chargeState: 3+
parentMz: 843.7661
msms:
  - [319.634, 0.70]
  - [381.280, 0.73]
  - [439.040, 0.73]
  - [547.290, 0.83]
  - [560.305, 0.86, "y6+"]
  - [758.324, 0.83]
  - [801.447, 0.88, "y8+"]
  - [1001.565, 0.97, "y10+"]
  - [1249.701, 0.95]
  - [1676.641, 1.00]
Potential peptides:
#1 C[+57.0215]DLGIIANQSEDIVSLLQGAGLDK (prob. 0.60)
Precursor neutral mass: 2528.276 Da

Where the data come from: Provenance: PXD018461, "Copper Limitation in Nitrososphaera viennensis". The sample is from Nitrososphaera viennensis EN76. Sample conditions: strain: EN76; material: cells; treatment: copper limitation (TETA chelator); time: 13 days; extract: TRIzol protein extract. Digested with trypsin. The data come from Q Exactive Plus. Charge deconvolution was applied to those fragments whose charge was readable.